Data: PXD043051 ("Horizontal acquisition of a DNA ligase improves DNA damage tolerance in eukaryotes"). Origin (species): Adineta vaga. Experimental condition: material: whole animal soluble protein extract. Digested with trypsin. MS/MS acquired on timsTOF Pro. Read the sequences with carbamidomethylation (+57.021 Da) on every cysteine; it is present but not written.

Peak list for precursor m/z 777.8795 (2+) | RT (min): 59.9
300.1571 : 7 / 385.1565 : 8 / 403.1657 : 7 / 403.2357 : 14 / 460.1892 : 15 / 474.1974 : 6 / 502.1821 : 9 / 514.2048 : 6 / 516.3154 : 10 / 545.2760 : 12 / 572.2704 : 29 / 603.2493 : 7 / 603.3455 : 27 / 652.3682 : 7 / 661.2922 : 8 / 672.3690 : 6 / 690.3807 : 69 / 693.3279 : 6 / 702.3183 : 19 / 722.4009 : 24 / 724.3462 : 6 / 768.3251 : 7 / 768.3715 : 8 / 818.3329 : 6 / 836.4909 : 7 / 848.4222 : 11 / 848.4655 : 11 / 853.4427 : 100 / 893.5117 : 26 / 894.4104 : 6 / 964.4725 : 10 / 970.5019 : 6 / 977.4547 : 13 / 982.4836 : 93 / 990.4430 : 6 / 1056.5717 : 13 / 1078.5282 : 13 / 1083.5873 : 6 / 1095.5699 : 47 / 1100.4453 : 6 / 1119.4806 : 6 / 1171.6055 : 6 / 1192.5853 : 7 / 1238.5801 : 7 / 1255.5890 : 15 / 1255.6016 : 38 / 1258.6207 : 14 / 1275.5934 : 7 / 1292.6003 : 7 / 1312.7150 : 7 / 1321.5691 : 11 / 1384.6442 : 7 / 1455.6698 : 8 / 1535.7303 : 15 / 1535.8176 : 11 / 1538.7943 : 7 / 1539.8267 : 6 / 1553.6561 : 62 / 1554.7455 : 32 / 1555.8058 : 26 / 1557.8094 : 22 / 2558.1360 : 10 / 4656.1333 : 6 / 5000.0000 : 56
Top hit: VAECLEYSSLLDR - secure
Mods: only the fixed ones; Elemental formula: C66H107N17O24S; Mass error: +3.1 ppm; Bond coverage: 10 of 12; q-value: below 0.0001; From protein: Oxysterol-binding protein (XAT740_LOCUS9208, A0A814BA44); Neutral mass: 1553.744 Da
Peak annotations: 300.1571 (b3) | 385.1565 (int. ECL-H2O) | 403.1657 (int. ECL) | 403.2357 (y3) | 460.1892 (b4) | 516.3154 (y4) | 603.3455 (y5) | 672.3690 (y6-H2O) | 690.3807 (y6) | 702.3183 (b6) | 853.4427 (y7) | 964.4725 (y8-H2O) | 982.4836 (y8) | 1078.5282 (y9-NH3) | 1095.5699 (y9) | 1238.5801 (y10-NH3) | 1255.6016 (y10) | 1384.6442 (y11) | 1455.6698 (y12) | 1554.7455 (prec)